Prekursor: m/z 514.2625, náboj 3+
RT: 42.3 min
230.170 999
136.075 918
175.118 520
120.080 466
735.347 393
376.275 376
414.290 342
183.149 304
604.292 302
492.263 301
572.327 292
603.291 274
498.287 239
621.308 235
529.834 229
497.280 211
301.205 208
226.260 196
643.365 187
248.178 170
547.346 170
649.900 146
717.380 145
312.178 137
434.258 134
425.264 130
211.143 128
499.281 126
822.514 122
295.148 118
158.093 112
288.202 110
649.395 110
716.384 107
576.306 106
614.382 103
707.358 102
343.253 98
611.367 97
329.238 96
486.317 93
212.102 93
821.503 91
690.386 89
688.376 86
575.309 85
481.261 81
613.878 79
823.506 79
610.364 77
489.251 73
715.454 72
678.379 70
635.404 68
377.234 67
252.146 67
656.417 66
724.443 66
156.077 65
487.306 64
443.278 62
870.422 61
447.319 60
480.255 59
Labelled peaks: 175.118 is y1 +R, 312.178 is y2 +H, 425.264 is y3 +L, 572.327 is y4 +F, 643.365 is y5 +A, 377.234 is b1 +(tmt)-F, 492.263 is b2 +D, 621.308 is b3 +E, 735.347 is b4 +N, 158.093 is y1-NH3, 295.148 is y2-NH3, 603.291 is b3-H2O, 707.358 is a4, 120.080 is immonium F, 136.075 is immonium Y, 230.170 is cleaved tag
Suggested sequence: (tmt)-FDENYAFLHR
Estimated confidence: 99%
Not ruled out: none found
Elemental formula: C69[13C]4H102N17[15N]O19; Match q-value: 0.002; Protein match: DNA dC->dU-editing enzyme APOBEC-3B (APOBEC3B, Q9UH17); Organism: Homo sapiens; Measured neutral mass: 1539.766 Da

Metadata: The material is from Homo sapiens. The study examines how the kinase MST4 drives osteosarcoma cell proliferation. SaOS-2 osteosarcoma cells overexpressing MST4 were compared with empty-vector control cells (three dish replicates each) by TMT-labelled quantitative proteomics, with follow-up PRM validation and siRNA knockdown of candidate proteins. Sample details: strain: SaOS-2; material: osteosarcoma cells; tmt mix: MST4 overexpression and empty vector control, three replicates each. Digestion protease: trypsin. Instrument: Orbitrap Fusion (fragmentation by HCD).